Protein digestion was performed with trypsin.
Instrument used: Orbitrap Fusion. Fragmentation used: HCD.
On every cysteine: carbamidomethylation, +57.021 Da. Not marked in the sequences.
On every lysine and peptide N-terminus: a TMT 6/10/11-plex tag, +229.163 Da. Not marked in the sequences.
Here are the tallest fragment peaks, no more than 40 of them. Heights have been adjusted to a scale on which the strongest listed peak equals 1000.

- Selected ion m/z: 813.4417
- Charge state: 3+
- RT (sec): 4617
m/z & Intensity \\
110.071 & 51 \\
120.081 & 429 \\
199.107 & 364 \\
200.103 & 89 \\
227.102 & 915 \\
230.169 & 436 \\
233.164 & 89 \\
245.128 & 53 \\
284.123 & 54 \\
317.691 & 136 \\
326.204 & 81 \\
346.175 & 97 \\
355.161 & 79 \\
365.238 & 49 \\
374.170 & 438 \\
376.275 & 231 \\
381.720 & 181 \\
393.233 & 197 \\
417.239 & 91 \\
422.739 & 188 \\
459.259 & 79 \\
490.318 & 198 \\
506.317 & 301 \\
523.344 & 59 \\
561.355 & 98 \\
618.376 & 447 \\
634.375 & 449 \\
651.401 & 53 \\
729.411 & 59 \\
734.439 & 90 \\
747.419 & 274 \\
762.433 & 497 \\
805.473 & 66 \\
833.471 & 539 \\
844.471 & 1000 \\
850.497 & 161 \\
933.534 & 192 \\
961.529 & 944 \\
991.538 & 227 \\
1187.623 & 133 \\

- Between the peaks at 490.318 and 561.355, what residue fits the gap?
  The peaks are 71.037 apart, matching alanine (A) with residue mass 71.037.

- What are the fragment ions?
  120.081 = F immonium, 199.107 = internal PE-CO, 200.103 = internal QA, 227.102 = internal PE, 230.169 = whole tag, 245.128 = internal FP, 284.123 = internal PEG, 355.161 = internal QPE, 365.238 = a1, 374.170 = internal PEF, 376.275 = y1, 393.233 = b1, 422.739 = y6++, 490.318 = y2, 506.317 = b2, 561.355 = y3, 618.376 = y4, 634.375 = b3, 729.411 = y5-H2O, 734.439 = a4, 747.419 = y5, 762.433 = b4, 805.473 = a5, 833.471 = b5, 844.471 = y6, 933.534 = a6, 961.529 = b6, 991.538 = y7, 1187.623 = b8

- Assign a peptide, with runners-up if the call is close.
  YLQQAQPEFIFPEGANK
Chance of being right: 99%
Next best: -